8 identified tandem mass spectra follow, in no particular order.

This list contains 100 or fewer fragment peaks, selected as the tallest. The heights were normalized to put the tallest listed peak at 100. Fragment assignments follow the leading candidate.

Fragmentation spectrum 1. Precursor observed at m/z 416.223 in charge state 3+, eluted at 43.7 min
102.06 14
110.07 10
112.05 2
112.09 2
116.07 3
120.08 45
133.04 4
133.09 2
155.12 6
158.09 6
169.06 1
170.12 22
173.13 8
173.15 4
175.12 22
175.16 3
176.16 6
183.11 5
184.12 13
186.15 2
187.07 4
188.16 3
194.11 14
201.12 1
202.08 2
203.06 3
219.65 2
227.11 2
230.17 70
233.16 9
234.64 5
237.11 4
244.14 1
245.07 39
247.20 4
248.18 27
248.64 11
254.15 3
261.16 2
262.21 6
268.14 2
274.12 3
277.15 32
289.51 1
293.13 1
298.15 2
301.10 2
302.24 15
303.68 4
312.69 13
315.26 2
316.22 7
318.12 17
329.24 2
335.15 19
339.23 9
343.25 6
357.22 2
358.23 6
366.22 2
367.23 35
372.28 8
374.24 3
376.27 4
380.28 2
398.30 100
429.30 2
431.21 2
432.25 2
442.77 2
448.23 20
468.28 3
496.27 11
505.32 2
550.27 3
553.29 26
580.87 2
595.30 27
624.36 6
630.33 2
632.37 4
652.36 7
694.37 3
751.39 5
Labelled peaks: y_1 +R at 175.12 | y_2 +C(+57.02) at 335.15 | y_3 +I at 448.23 | y_4 +F at 595.30 | y_4^2 at 298.15 | y_5 +V at 694.37 | y_6 +G at 751.39 | b_1 +(+229.16)-H at 367.23 | b_1^2 at 184.12 | b_2 +E at 496.27 | b_2^2 at 248.64 | b_3 +G at 553.29 | b_3^2 at 277.15 | b_4 +V at 652.36 | y_1-NH3 at 158.09 | y_2-NH3 at 318.12 | y_3-NH3 at 431.21 | b_3-H2O^2 at 268.14 | a_1 at 339.23 | a_2 at 468.28 | a_4 at 624.36 | E immonium at 102.06 | H immonium at 110.07 | R-NH3 immonium at 112.09 | F immonium at 120.08 | C(cam) immonium at 133.04 | tag ion at 230.17
Likeliest peptide: (+229.16)-HEGVFIC(+57.02)R (prob. 99%)
Chemical formula: C52[13C]4H88N15[15N]O14S
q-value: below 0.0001
Protein's organism: Mus musculus
Stretches of unproven order: none

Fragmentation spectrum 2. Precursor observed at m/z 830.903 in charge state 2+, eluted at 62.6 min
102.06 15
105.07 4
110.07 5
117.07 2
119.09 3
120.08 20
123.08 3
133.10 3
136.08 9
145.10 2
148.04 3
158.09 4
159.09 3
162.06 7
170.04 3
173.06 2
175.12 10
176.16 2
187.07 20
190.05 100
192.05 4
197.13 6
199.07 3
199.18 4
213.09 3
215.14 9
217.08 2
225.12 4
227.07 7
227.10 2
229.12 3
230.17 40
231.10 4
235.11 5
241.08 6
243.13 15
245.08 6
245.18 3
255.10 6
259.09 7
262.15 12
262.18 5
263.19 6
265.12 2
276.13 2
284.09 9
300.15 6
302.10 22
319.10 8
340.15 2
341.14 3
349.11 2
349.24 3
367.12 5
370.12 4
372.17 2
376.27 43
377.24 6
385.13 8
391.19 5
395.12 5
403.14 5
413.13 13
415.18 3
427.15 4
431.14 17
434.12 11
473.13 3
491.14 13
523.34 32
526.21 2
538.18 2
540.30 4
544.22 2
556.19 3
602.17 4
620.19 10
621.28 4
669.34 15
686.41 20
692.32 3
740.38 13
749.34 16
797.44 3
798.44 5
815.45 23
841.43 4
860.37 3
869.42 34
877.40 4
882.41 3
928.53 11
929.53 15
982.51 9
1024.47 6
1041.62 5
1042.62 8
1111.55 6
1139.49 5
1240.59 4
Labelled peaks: y_1 +K(+229.16) at 376.27 | y_2 +F at 523.34 | y_3 +Y at 686.41 | y_4 +E at 815.45 | y_5 +I at 928.53 | y_6 +L at 1041.62 | b_1 +(+42.01)-M(+15.99) at 190.05 | b_2 +E at 319.10 | b_3 +D at 434.12 | b_4 +G at 491.14 | b_5 +E at 620.19 | y_4-H2O at 797.44 | b_2-CH4SO at 255.10 | b_3-CH4SO at 370.12 | b_4-CH4SO at 427.15 | b_4-H2O at 473.13 | b_5-CH4SO at 556.19 | b_5-H2O at 602.17 | a_1 at 162.06 | int(EDG-H2O) at 284.09 | int(GEL) at 300.15 | int(EDG) at 302.10 | int(DGEL) at 415.18 | int(EDGE) at 431.14 | E immonium at 102.06 | F immonium at 120.08 | Y immonium at 136.08 | tag ion at 230.17
Likeliest peptide: (+42.01)-M(+15.99)EDGELIEYFK(+229.16) (prob. 99%)
Chemical formula: C72[13C]4H114N13[15N]O25S
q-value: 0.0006
Protein's organism: Mus musculus
Stretches of unproven order: none

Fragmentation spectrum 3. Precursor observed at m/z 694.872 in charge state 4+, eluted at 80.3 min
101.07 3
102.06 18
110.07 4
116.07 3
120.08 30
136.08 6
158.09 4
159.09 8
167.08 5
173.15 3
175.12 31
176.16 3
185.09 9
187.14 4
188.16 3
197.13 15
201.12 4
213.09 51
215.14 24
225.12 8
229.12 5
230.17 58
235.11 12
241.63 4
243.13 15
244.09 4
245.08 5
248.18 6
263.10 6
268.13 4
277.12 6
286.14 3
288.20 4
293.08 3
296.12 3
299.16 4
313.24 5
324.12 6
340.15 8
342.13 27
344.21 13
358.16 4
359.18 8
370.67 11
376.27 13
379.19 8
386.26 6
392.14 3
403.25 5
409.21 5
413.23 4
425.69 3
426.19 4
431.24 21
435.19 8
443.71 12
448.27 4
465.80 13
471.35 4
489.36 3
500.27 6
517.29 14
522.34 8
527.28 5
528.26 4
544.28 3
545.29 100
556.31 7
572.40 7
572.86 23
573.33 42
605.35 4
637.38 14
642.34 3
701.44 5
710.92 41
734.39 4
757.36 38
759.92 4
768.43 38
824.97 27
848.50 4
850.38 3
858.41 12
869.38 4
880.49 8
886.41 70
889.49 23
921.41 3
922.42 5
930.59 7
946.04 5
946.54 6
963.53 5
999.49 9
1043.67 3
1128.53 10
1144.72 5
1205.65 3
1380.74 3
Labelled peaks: y_1 +R at 175.12 | y_2 +L at 288.20 | y_5 +PST at 573.33 | y_6 +K(+229.16) at 930.59 | y_6^2 at 465.80 | y_7 +L at 1043.67 | y_7^2 at 522.34 | y_8 +T at 1144.72 | y_8^2 at 572.86 | y_9^2 +E at 637.38 | y_10^2 +F at 710.92 | y_11^2 +D at 768.43 | y_12^2 +I at 824.97 | y_13^2 +E at 889.49 | y_14^2 +I at 946.04 | b_1 +(+229.16)-N at 344.21 | b_2 +S at 431.24 | b_3 +N at 545.29 | b_4 +P at 642.34 | b_5 +D at 757.36 | b_6 +E at 886.41 | b_7 +I at 999.49 | b_8 +E at 1128.53 | y_1-NH3 at 158.09 | y_5-NH3 at 556.31 | y_11-NH3^2 at 759.92 | y_13-H2O^2 at 880.49 | b_2-H2O at 413.23 | b_3-H2O at 527.28 | b_3-NH3 at 528.26 | b_6-NH3 at 869.38 | a_2 at 403.25 | a_3 at 517.29 | a_6 at 858.41 | int(PS-H2O) at 167.08 | int(PS) at 185.09 | int(TL-CO) at 187.14 | int(TL-H2O) at 197.13 | int(ID-CO) at 201.12 | int(PD) at 213.09 | int(TL) at 215.14 | int(EI-H2O) at 225.12 | int(ID) at 229.12 | int(DF-CO) at 235.11 | int(EI) at 243.13 | int(DE) at 245.08 | int(DF) at 263.10 | int(PST-H2O) at 268.13 | int(FE) at 277.12 | int(PST) at 286.14 | int(PDE-H2O) at 324.12 | int(DEI-H2O) at 340.15 | int(PDE) at 342.13 | int(DEI) at 358.16 | int(DFE) at 392.14 | int(LK(+229.16)) at 471.35 | int(TLK(+229.16)) at 572.40 | int(ETLK(+229.16)) at 701.44 | E immonium at 102.06 | F immonium at 120.08 | tag ion at 230.17 | y_14^2 13C at 946.54
Likeliest peptide: (+229.16)-NSNPDEIEIDFETLK(+229.16)PSTLR (prob. 99%)
Chemical formula: C116[13C]8H200N28[15N]2O41
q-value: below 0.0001
Protein's organism: Mus musculus
Stretches of unproven order: P16-T18

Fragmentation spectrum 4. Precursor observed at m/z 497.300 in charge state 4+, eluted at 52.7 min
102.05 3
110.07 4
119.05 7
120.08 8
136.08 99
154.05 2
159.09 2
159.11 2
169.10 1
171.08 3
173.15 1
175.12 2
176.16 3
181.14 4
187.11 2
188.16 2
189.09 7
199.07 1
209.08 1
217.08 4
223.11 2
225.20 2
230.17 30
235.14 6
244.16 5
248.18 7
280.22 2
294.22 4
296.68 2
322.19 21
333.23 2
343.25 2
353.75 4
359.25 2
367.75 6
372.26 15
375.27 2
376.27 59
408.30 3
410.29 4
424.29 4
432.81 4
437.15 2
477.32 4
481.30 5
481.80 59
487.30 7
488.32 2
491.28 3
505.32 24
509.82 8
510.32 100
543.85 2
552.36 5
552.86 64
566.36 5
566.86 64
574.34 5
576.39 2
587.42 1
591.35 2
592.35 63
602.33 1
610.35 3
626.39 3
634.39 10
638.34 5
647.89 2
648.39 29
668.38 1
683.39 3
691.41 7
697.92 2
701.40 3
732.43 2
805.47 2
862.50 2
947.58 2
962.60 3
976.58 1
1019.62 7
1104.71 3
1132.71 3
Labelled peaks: y_1 +K(+229.16) at 376.27 | y_2 +E at 505.32 | y_3 +S at 592.35 | y_3^2 at 296.68 | y_4 +V at 691.41 | b_1 +(+229.16)-K(+229.16) at 587.42 | b_1^2 at 294.22 | b_2^2 +F at 367.75 | b_3^2 +L at 424.29 | b_4 +D at 962.60 | b_4^2 at 481.80 | b_5 +G at 1019.62 | b_5^2 at 510.32 | b_6 +I at 1132.71 | b_6^2 at 566.86 | b_7^2 +Y at 648.39 | b_8^2 +V at 697.92 | y_1-NH3 at 359.25 | y_2-H2O at 487.30 | y_2-H2O^2 at 244.16 | y_3-H2O at 574.34 | b_9-H2O^2 at 732.43 | a_6 at 1104.71 | int(VS-CO) at 159.11 | int(VS-H2O) at 169.10 | int(VS) at 187.11 | int(SE-CO) at 189.09 | int(SE-H2O) at 199.07 | int(SE) at 217.08 | E immonium at 102.05 | F immonium at 120.08 | Y immonium at 136.08 | tag ion at 230.17
Likeliest peptide: (+229.16)-K(+229.16)FLDGIYVSEK(+229.16) (prob. 99%)
Chemical formula: C85[13C]12H155N16[15N]3O24
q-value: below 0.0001
Stretches of unproven order: none

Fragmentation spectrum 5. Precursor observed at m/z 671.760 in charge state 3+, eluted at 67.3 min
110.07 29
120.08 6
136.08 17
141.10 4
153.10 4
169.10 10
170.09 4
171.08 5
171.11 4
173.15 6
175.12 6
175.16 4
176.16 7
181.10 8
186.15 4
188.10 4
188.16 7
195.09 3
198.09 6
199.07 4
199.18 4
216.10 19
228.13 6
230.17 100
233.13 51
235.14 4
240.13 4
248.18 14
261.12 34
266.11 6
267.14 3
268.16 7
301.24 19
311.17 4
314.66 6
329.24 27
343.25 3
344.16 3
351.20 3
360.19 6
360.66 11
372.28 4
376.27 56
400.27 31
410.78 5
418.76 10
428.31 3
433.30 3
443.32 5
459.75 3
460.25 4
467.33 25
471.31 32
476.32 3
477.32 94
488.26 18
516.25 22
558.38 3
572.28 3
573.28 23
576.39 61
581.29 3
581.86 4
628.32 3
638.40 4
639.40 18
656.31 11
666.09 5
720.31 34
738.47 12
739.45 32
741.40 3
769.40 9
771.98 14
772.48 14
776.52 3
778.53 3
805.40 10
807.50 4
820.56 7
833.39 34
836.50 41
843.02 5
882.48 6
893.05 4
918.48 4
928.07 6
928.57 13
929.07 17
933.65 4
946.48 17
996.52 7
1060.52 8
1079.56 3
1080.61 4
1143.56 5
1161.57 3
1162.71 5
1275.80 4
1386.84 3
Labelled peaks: y_1 +K(+229.16) at 376.27 | y_3 +SK(+229.16) at 820.56 | y_3^2 at 410.78 | y_4 +I at 933.65 | y_4^2 at 467.33 | y_6 +ND at 1162.71 | y_6^2 at 581.86 | y_7 +L at 1275.80 | y_7^2 at 638.40 | y_10^2 +PAV at 771.98 | y_11^2 +A at 807.50 | y_12^2 +A at 843.02 | b_1 +(+229.16)-V at 329.24 | b_2 +A at 400.27 | b_3 +A at 471.31 | b_5 +PA at 639.40 | b_6 +V at 738.47 | b_9 +LND at 1080.61 | a_1 at 301.24 | a_2 at 372.28 | a_3 at 443.32 | p-NH3^3 at 666.09 | int(AAP) at 240.13 | int(PAV) at 268.16 | int(AAPA) at 311.17 | int(ISK(+229.16)) at 558.38 | tag ion at 230.17 | y_10^2 13C at 772.48
Likeliest peptide: (+229.16)-VAAPAVLNDISK(+229.16)K(+229.16) (prob. 99%)
Chemical formula: C83[13C]12H164N19[15N]3O24
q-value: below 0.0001
Protein's organism: Mus musculus
Stretches of unproven order: P4-A5, N8-D9, S11-K12

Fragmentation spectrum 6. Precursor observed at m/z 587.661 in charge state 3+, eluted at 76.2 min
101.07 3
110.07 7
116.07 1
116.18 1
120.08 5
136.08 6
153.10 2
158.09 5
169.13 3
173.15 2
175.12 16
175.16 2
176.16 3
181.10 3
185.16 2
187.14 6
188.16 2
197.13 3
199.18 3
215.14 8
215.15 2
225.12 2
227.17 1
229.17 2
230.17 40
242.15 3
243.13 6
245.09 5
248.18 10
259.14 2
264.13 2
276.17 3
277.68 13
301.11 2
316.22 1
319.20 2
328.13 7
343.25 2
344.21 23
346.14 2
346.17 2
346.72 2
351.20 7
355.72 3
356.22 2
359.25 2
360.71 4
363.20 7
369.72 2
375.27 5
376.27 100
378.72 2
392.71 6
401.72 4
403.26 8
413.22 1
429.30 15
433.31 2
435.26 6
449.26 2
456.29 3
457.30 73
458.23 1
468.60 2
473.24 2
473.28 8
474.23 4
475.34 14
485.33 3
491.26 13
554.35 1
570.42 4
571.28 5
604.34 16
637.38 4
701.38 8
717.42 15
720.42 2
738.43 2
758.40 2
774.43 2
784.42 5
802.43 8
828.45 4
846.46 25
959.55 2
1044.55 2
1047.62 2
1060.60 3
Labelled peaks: y_1 +R at 175.12 | y_2 +T at 276.17 | y_3 +S at 363.20 | y_4 +Q at 491.26 | y_5 +L at 604.34 | y_6 +L at 717.42 | y_7 +E at 846.46 | y_8 +L at 959.55 | y_9 +T at 1060.60 | b_1 +(+229.16)-N at 344.21 | b_2 +I at 457.30 | b_3 +P at 554.35 | b_4 +M(+15.99) at 701.38 | b_5 +T at 802.43 | b_7 +LE at 1044.55 | y_1-NH3 at 158.09 | y_2-NH3 at 259.14 | y_3-NH3 at 346.17 | y_4-H2O at 473.24 | y_4-NH3 at 474.23 | y_7-H2O at 828.45 | b_4-CH4SO at 637.38 | b_5-CH4SO at 738.43 | b_5-H2O at 784.42 | a_1 at 316.22 | a_2 at 429.30 | a_5 at 774.43 | int(TL-CO) at 187.14 | int(TL-H2O) at 197.13 | int(LL-CO) at 199.18 | int(TL) at 215.14 | int(LE-H2O) at 225.12 | int(LL) at 227.17 | int(LQ) at 242.15 | int(LE) at 243.13 | int(PM(+15.99)) at 245.09 | int(PM(+15.99)T-H2O) at 328.13 | int(PM(+15.99)T) at 346.14 | int(LEL) at 356.22 | Q immonium at 101.07 | tag ion at 230.17
Likeliest peptide: (+229.16)-NIPM(+15.99)TLELLQSTR (prob. 99%)
Chemical formula: C73[13C]4H134N19[15N]O24S
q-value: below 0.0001
Protein's organism: Mus musculus
Stretches of unproven order: none

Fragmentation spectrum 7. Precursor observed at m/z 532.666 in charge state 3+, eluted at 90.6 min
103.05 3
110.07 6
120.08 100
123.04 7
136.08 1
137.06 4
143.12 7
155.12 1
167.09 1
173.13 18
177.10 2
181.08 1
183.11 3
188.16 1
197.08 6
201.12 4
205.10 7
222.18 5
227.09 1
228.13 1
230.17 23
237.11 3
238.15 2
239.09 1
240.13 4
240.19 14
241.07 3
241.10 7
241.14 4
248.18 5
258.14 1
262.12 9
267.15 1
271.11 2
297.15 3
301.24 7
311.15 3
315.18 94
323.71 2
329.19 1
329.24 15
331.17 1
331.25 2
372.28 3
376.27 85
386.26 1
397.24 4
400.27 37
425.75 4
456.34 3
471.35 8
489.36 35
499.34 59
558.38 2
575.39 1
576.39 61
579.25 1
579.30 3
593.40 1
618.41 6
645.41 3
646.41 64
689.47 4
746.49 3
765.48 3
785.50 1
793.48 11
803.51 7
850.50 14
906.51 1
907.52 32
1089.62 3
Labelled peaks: y_1 +K(+229.16) at 376.27 | y_2 +I at 489.36 | y_3 +S at 576.39 | y_4 +L at 689.47 | y_5 +G at 746.49 | y_6 +G at 803.51 | b_1 +(+229.16)-V at 329.24 | b_2 +A at 400.27 | b_3 +V at 499.34 | b_4 +F at 646.41 | b_5 +F at 793.48 | b_6 +G at 850.50 | b_7 +G at 907.52 | y_3-H2O at 558.38 | y_6-H2O at 785.50 | b_9-H2O at 1089.62 | a_1 at 301.24 | a_2 at 372.28 | a_3 at 471.35 | a_4 at 618.41 | a_5 at 765.48 | int(LS-CO) at 173.13 | int(FG-CO) at 177.10 | int(LS-H2O) at 183.11 | int(LS) at 201.12 | int(FG) at 205.10 | int(GGL) at 228.13 | int(GLS-H2O) at 240.13 | int(GLS) at 258.14 | int(FGG) at 262.12 | F immonium at 120.08 | tag ion at 230.17
Likeliest peptide: (+229.16)-VAVFFGGLSIK(+229.16) (prob. 99%)
Chemical formula: C72[13C]8H128N14[15N]2O17
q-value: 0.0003
Protein's organism: Mus musculus
Stretches of unproven order: none

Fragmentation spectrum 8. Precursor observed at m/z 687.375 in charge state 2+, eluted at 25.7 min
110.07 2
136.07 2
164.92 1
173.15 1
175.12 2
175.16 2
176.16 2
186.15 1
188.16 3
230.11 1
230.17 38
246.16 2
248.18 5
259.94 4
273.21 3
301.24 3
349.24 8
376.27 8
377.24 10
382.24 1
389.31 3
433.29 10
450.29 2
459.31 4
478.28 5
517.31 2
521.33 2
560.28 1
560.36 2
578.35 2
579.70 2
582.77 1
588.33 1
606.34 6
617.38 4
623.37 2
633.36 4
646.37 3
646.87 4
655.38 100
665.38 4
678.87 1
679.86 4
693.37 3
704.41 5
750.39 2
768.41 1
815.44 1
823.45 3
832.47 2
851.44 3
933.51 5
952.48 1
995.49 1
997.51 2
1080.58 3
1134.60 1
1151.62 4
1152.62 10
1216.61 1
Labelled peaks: y_1 +K(+229.16) at 376.27 | y_5 at 768.41 | y_7 +TQ at 997.51 | b_1 +(+229.16)-F at 377.24 | b_2 +T at 478.28 | b_3 +Q at 606.34 | b_4 +S at 693.37 | b_5 +G at 750.39 | b_6 +T at 851.44 | y_2-CH4SO at 459.31 | y_3-CH4SO at 560.36 | y_4-CH4SO at 617.38 | y_5-CH4SO at 704.41 | y_6-CH4SO at 832.47 | y_7-CH4SO at 933.51 | b_3-H2O at 588.33 | a_1 at 349.24 | a_2 at 450.29 | a_3 at 578.35 | a_4 at 665.38 | a_6 at 823.45 | p-CH4SO^2 at 655.38 | p-NH3^2 at 678.87 | tag ion at 230.17
Likeliest peptide: (+229.16)-FTQSGTM(+15.99)K(+229.16) (prob. 99%)
Chemical formula: C54[13C]8H102N12[15N]2O18S
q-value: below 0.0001
Stretches of unproven order: none

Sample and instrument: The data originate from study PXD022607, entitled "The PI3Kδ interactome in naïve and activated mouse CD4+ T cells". Sample species: Mus musculus. Streptavidin pull-down of p110δ-AviTag or control from lysates; in-gel trypsin digestion; TMT10plex labelling; high-pH reversed-phase fractionation; nLC-MS/MS on Q Exactive Plus with HCD. Sample details: material: CD4+ T cell blasts; extract: streptavidin affinity purification; mixed: p110δ-AviTag vs control pull-down, unstimulated vs TCR-stimulated. The digest was prepared with trypsin. Spectra were acquired by HCD fragmentation; the instrument was Q Exactive Plus.